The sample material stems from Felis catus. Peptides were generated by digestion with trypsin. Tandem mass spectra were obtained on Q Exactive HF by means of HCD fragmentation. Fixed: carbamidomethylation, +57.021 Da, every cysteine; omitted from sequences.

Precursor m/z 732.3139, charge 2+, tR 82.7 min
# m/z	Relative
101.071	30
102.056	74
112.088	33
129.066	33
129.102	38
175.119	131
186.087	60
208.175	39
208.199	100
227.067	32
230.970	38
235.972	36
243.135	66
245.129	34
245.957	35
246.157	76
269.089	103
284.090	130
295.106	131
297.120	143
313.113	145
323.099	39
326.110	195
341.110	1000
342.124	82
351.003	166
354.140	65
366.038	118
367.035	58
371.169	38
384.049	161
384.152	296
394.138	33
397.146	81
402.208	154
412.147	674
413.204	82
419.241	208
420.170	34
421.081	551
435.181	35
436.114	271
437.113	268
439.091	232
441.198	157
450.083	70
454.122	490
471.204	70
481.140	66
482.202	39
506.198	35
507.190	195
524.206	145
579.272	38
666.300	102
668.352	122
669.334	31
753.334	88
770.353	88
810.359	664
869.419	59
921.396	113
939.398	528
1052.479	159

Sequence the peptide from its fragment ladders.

The precursor appears at m/z 732.3139 with charge 2+; its neutral mass is 1462.613 Da.

Take water plus a proton (19.018) as the start and read the y series from the C-terminus:
y1 175.119: +156.101 = R
y3 419.241: +244.122 = tentatively F + P, or L/I + M, order unknown
y4 579.272: +160.031 = C(+57.02)
y5 666.300: +87.028 = S
y6 753.334: +87.034 = S
y7 810.359: +57.025 = G
y8 939.398: +129.039 = E
y9 1052.479: +113.081 = L/I
Final y -> MH+: 411.14 = residues not identified by this step

With a proton (1.007) as the starting point, the b ladder from the N-terminus reads:
b(n) 227.067: +226.060 = residues not identified by this step
b(n) 284.090: +57.023 = G
b(n) 341.110: +57.020 = G
b(n) 412.147: +71.037 = A

Combined: [226.060 Da]GGALEGSSC[244.122 Da]R. These steps give only the mass of each gap. Leu and Ile weigh the same, so both are written L.

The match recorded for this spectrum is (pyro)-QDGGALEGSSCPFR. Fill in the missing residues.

226.060 Da is (pyro)-QD, whose residues add up to 226.059.
244.122 Da is PF, whose residues add up to 244.121.
Total: 1462.615 Da calculated, 1462.613 Da from the precursor.

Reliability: 99%
Identified fragments:
101.07,immonium Q
102.06,immonium E
112.09,immonium R-NH3
129.07,int GA
175.12,y(1)
186.09,int GGA
227.07,b(2)
243.14,int LE
245.13,int PF
284.09,b(3)
313.11,a(4)
323.10,b(4)-H2O
341.11,b(4)
384.15,a(5)
394.14,b(5)-H2O
402.21,y(3)-NH3
412.15,b(5)
419.24,y(3)
579.27,y(4)
666.30,y(5)
753.33,y(6)
810.36,y(7)
921.40,y(8)-H2O
939.40,y(8)
1052.48,y(9)